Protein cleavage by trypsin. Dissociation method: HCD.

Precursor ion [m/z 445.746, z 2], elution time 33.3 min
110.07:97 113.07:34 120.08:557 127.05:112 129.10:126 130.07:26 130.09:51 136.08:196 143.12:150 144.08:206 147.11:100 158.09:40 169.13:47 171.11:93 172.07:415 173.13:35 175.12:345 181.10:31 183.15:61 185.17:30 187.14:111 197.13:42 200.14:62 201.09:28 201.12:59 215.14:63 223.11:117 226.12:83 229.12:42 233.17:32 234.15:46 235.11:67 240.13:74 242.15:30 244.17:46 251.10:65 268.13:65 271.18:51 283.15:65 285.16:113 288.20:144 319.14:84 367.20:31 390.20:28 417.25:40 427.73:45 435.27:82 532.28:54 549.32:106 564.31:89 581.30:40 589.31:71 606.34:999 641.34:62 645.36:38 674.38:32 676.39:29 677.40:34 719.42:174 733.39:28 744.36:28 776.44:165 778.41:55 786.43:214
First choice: NGLGNFIR, probability 99%
Modified residues: none; Elemental formula: C39H63N13O11; Explained intensity: 58%; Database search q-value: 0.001; Observed mass: 889.477 Da; Order not fixed by the main ion series: none
Fragment ions: 120.08: Imm-F, 143.12: int GL-CO, 144.08: a2, 158.09: y1-NH3, 171.11: int GL, 172.07: b2, 175.12: y1, 268.13: b3-NH3, 271.18: y2-NH3, 285.16: b3, 288.20: y2, 319.14: int GNF, 435.27: y3, 549.32: y4, 589.31: y5-NH3, 606.34: y5, 719.42: y6, 776.44: y7